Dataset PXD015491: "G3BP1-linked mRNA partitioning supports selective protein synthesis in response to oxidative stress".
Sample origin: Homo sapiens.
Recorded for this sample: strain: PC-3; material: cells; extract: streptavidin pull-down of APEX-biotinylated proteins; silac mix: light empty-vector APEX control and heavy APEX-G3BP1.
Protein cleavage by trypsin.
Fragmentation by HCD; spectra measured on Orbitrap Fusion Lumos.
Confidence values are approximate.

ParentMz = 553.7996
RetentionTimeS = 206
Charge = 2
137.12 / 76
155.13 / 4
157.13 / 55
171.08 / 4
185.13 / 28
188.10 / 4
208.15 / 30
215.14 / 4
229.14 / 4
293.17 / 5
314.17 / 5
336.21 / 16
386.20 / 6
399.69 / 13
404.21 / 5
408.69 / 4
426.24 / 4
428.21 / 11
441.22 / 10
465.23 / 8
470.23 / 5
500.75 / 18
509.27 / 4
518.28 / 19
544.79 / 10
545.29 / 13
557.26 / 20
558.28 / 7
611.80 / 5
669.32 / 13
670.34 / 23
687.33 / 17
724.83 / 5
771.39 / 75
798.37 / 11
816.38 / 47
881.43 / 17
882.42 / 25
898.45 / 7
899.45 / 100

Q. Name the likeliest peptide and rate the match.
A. AK(+8)QTLENER(+10)
Match confidence: 0.99
Not ruled out: none

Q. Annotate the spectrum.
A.
185.13 → y1
314.17 → y2
428.21 → y3
557.26 → y4
670.34 → y5
771.39 → y6
899.45 → y7
518.28 → y8++
208.15 → b2
336.21 → b3
881.43 → y7-H2O
882.42 → y7-NH3
441.22 → y7-H2O++
509.27 → y8-H2O++
544.79 → parent-H2O++
545.29 → parent-NH3++
215.14 → internal TL

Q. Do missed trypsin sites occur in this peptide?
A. None.

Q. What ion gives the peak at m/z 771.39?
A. At m/z 771.39: y6, corresponding to the last 6 residues (TLENER), charge 1+.

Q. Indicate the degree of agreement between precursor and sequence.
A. The theoretical value, m/z 553.7996, yields a relative error of 0.0 ppm.

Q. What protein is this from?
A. Myosin-9 (MYH9, P35579), residues 1218 to 1226.